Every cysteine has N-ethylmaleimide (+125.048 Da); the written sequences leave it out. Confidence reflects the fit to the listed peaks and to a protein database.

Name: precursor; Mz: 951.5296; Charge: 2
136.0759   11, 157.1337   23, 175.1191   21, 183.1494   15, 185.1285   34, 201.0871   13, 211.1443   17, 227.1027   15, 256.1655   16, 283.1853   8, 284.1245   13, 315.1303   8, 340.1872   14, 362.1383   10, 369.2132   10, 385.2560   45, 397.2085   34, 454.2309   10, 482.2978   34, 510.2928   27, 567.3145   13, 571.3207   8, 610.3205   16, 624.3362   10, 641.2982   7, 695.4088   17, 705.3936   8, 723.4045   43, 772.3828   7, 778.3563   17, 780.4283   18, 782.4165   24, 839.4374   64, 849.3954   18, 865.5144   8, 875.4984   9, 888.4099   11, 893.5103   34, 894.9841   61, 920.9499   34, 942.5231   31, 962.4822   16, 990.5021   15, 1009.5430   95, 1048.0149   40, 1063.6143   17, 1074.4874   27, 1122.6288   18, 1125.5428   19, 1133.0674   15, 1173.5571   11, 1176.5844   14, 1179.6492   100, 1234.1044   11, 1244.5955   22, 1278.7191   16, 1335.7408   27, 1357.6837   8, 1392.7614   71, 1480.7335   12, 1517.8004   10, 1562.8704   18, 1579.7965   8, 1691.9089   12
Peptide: LPEGLGGVGIGLGPNGEPLR [almost certain]
Chemical formula: C84H140N24O26 | Precursor mass error: +4.0 ppm | Intensity explained: 69% | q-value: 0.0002 | Protein's organism: Drosophila melanogaster | Neutral mass: 1901.045 Da | Order not fixed by the main ion series: G11-L12, P14-N15, G16-E17, P18-L19
Interpreted peaks:
  1179.6492 y12
  1009.5430 y10
  1392.7614 y15
  839.4374 y8
  894.9841 y19(2+)
  385.2560 y3
  723.4045 b8
  397.2085 b4
  482.2978 a5
  893.5103 b10
  942.5231 p-H2O(2+)
  1335.7408 y14
  510.2928 b5
  782.4165 y7
  175.1191 y1
  780.4283 b9
  1562.8704 y17
  1122.6288 y11
  1063.6143 b12
  211.1443 b2
  695.4088 a8
  1278.7191 y13
  183.1494 a2
  227.1027 int(PE)
  340.1872 b3
  567.3145 b6
  284.1245 int(PEG)
  1691.9089 y18
  624.3362 b7
  1517.8004 b17
  454.2309 int(PEGLG)
  369.2132 a4
  875.4984 b10-H2O
  571.3207 y5
  705.3936 b8-H2O
  865.5144 a10

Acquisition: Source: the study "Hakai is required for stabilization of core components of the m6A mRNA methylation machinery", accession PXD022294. The sample was obtained from Drosophila melanogaster. Sample details: strain: S2R+; material: cells; silac mix: Hakai knockdown (heavy) vs lacZ control knockdown (light), forward. The proteins had been digested by trypsin. Mass spectrometer Q Exactive Plus, fragmentation HCD.